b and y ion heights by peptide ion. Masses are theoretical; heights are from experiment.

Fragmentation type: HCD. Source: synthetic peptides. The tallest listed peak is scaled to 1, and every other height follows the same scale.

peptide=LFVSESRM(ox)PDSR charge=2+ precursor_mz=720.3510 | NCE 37
175.119   0.130 "y1"
261.160   0.190 "b2"
262.151   1.000 "y2"
360.228   0.020 "b3"
474.231   0.040 "y4"
663.335   0.010 "b6"
819.436   0.050 "b7"
1178.551   0.040 "b10"
1179.542   0.020 "y10"

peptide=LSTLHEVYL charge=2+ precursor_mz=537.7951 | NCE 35
132.102   0.720 "y1"
201.123   0.230 "b2"
295.165   0.540 "y2"
302.171   0.030 "b3"
341.182   0.100 "b6^2"
552.314   0.340 "b5"
660.335   0.130 "y5"
681.357   1.000 "b6"
780.425   0.660 "b7"
874.467   0.040 "y7"
943.488   0.120 "b8"
961.499   0.110 "y8"

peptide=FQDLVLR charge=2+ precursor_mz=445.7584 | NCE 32
175.119   0.190 "y1"
276.134   0.130 "b2"
288.203   0.130 "y2"
387.271   0.140 "y3"
391.161   0.060 "b3"
500.355   0.330 "y4"
615.382   1.000 "y5"
743.441   0.230 "y6"

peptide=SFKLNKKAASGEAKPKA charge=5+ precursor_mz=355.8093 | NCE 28
158.105   0.040 "y3^2"
218.150   0.200 "y2"
222.152   0.030 "y4^2"
235.108   0.060 "b2"
257.671   0.330 "y5^2"
315.203   1.000 "y3"
322.192   0.030 "y6^2"
350.703   0.120 "y7^2"
353.205   0.070 "y11^3"
359.213   0.010 "b10^3"
363.203   0.020 "b3"
378.221   0.020 "b11^3"
394.219   0.280 "y8^2"
395.903   0.030 "y12^3"
423.763   0.030 "b7^2"
429.738   0.160 "y9^2"
433.917   0.110 "y13^3"
443.298   0.150 "y4"
459.282   0.050 "b8^2"
465.256   0.140 "y10^2"
471.612   0.430 "y14^3"
476.287   0.070 "b4"
494.801   0.050 "b9^2"
514.310   0.370 "y15^3"
529.304   0.100 "y11^2"
538.317   0.030 "b10^2"
566.827   0.120 "b11^2"
590.330   0.020 "b5"
593.351   0.060 "y12^2"
631.349   0.070 "b12^2"
643.377   0.050 "y6"
650.373   0.060 "y13^2"
700.399   0.110 "y7"
787.431   0.110 "y8"
858.468   0.040 "y9"
929.505   0.030 "y10"

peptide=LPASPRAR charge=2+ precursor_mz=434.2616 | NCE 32
175.119   0.040 "y1"
211.144   0.040 "b2"
282.181   0.030 "b3"
329.193   0.040 "y6^2"
369.213   0.230 "b4"
377.720   1.000 "y7^2"
499.310   0.040 "y4"
586.342   0.060 "y5"
657.379   0.100 "y6"
754.432   0.070 "y7"

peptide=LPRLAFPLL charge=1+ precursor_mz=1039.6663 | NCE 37
211.144   0.210 "b2"
342.239   0.260 "y3"
367.245   0.350 "b3"
480.329   0.140 "b4"
489.307   0.090 "y4"
551.366   0.190 "b5"
698.435   0.140 "b6"
829.529   0.120 "y7"
908.572   0.090 "b8"
926.582   1.000 "y8"

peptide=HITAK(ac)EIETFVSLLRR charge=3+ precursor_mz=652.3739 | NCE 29
175.119   0.040 "y1"
251.150   0.300 "b2"
352.198   0.010 "b3"
617.369   0.030 "y10^2"
681.891   0.030 "y11^2"
722.383   0.020 "b6"
766.943   0.040 "y12^2"
802.462   0.090 "y13^2"
852.986   1.000 "y14^2"
909.528   0.220 "y15^2"

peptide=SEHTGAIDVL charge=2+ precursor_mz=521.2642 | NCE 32
132.102   0.330 "y1"
231.170   0.120 "y2"
348.669   0.020 "b7^2"
354.141   0.150 "b3"
406.183   0.100 "b8^2"
455.188   0.140 "b4"
512.210   0.070 "b5"
583.247   0.410 "b6"
696.331   0.180 "b7"
811.358   1.000 "b8"
910.427   0.120 "b9"